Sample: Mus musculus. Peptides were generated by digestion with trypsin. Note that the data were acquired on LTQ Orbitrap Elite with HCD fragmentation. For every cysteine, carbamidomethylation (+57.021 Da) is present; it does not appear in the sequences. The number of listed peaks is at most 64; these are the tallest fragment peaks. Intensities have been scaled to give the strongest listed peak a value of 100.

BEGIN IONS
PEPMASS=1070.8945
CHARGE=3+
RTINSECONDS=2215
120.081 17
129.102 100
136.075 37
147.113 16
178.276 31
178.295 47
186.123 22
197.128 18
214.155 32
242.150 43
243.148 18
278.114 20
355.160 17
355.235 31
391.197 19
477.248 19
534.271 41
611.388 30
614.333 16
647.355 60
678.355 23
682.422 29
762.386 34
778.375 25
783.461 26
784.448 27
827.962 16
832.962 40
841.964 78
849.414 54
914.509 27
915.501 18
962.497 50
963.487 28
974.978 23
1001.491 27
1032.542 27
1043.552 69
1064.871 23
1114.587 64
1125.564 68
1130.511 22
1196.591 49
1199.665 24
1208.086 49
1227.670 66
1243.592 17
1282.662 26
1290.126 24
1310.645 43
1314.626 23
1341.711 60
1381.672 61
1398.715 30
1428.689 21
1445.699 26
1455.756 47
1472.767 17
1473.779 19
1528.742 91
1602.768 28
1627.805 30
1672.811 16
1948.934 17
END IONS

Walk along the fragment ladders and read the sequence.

In neutral form, the 3+ precursor at m/z 1070.8945 has a mass of 3209.662 Da.

We read the y series from the C-terminus, starting from water plus a proton (19.018):
y1 147.113: +128.095 = K
y 477.248: +330.135 = unidentified residues
y 534.271: +57.023 = G
y 647.355: +113.084 = L/I
y 762.386: +115.031 = D
y 849.414: +87.028 = S
y 962.497: +113.083 = L/I
y 1125.564: +163.067 = Y
y 1196.591: +71.027 = A
y 1310.645: +114.054 = N
y 1381.672: +71.027 = A
y 1528.742: +147.070 = F
y 1627.805: +99.063 = V
Subtract the last y ion from the whole peptide (MH+): 1582.86 = unidentified residues

The b-ion series, read from the N-terminus, with a start of 1.007 (one proton):
b 611.388: +610.381 = unidentified residues
b 682.422: +71.034 = A
b 783.461: +101.039 = T
b 914.509: +131.048 = M
b 1043.552: +129.043 = E
b 1114.587: +71.035 = A
b 1227.670: +113.083 = L/I
b 1341.711: +114.041 = N
b 1398.715: +57.004 = G
b 1455.756: +57.041 = G

Across the two ladders, b 1455.756 to the complement of y 1627.805: 128.12 = K

These steps get as far as [610.381 Da]ATMEALNGGKVFANAYLSDLG[330.135 Da]K, leaving the gaps open. L stands for leucine or isoleucine, which have the same mass.

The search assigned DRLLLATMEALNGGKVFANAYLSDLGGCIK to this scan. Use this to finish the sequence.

DRLLL weighs 610.380, for the gap of 610.381.
GC(+57.02)I weighs 330.136, for the gap of 330.135.
The peptide's calculated mass is 3209.658 Da.

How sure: very high
Peak assignments: 129.10 y1-H2O, 1528.74 y14, 841.96 b16^2, 1043.55 b9, 1125.56 y10, 1227.67 b11, 1114.59 b10, 1381.67 y13, 1341.71 b12, 647.36 y6, 849.41 y8, 962.50 y9, 1196.59 y11, 1455.76 b14, 1310.65 y12, 534.27 y5, 832.96 b16-H2O^2, 136.08 imm. Y, 762.39 y7, 611.39 b5, 1398.72 b13, 1627.81 y15, 682.42 b6, 1032.54 y29^3, 914.51 b8, 1282.66 b24^2, 783.46 b7, 1064.87 precursor-H2O^3, 186.12 int. GK, 477.25 y4, 915.50 b17^2, 120.08 imm. F, 614.33 b11^2, 147.11 y1